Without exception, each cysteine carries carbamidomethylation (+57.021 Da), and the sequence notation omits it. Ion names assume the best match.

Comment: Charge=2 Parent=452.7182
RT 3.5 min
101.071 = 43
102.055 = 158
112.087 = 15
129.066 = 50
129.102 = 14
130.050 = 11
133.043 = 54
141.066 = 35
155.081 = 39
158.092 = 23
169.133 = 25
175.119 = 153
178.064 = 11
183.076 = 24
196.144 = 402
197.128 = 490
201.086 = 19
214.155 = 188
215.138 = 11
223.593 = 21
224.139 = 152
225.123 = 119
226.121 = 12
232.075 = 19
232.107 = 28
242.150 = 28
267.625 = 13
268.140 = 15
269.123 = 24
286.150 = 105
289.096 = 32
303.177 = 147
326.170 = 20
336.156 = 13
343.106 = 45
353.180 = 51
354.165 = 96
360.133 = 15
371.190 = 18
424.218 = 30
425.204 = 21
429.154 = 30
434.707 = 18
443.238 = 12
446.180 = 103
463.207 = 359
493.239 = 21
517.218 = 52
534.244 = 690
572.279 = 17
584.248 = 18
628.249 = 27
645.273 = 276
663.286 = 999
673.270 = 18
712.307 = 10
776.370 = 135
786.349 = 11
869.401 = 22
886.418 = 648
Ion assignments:
a1	101.071
imm E	102.055
imm R-17	112.087
imm C(cam)	133.043
y1-17	158.092
y1	175.119
internal-EA-18	183.076
internal-EA	201.086
a2	214.155
b2-18	224.139
b2-17	225.123
internal-AC	232.075
b2	242.150
y4^2	267.625
y2-17	286.150
internal-CQ	289.096
y2	303.177
b3-18	353.180
b3-17	354.165
internal-ACQ	360.133
b3	371.190
b4-18	424.218
b4-17	425.204
y3-17	446.180
y3	463.207
y4-17	517.218
y4	534.244
b5-18	584.248
y5-18	645.273
y5	663.286
b6-18	712.307
y6	776.370
Putative peptide: QLEACQR - high, 99%
Modified residues: only the fixed ones
Calculated mass: 903.4233 Da
Error: -1.5 ppm
Share of listed intensity explained: 67%
Order not shown by the fragments: none

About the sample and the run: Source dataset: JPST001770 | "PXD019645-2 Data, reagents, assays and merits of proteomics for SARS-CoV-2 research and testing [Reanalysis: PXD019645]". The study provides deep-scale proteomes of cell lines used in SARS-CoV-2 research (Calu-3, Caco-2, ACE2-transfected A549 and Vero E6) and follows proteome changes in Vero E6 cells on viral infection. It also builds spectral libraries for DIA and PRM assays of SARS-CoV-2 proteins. Enzymatic digestion was performed using trypsin. The spectra were recorded on Orbitrap Fusion Lumos.